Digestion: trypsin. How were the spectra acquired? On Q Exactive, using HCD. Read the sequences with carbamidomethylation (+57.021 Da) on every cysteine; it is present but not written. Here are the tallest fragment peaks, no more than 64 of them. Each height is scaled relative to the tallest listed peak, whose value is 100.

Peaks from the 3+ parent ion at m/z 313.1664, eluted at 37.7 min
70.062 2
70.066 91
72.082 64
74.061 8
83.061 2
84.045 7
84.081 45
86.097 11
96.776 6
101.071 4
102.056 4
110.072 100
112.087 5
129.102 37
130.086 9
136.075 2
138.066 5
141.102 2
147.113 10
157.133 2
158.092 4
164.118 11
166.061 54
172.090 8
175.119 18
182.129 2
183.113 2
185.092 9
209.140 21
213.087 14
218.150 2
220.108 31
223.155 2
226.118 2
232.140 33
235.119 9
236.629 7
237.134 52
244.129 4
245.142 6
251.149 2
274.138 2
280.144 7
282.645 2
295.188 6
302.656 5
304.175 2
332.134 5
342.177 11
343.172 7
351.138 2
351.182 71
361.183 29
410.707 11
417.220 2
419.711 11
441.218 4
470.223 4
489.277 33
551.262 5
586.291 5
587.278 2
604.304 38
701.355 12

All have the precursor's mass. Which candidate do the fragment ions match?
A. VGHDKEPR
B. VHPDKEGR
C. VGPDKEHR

It's B: VHPDKEGR. Matched b and y ions: 2 for A, 11 for B and 3 for C.

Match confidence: almost certain, 99%
Peak identities: imm P (70.066), imm V (72.082), imm E-H2O (84.045), imm K-NH3 (84.081), imm E (102.056), imm H (110.072), imm R-NH3 (112.087), y1-NH3 (158.092), y3-H2O 2+ (172.090), y1 (175.119), int PD-CO (185.092), a2 (209.140), int PD (213.087), y2 (232.140), int HP (235.119), y4-NH3 2+ (236.629), b2 (237.134), int DK (244.129), y4 2+ (245.142), y7 3+ (280.144), y5 2+ (302.656), y6-H2O 2+ (342.177), y3-H2O (343.172), y6 2+ (351.182), y3 (361.183), y7-H2O 2+ (410.707), y7 2+ (419.711), int PDKE (470.223), y4 (489.277), y5-H2O (586.291), y5-NH3 (587.278), y5 (604.304), y6 (701.355)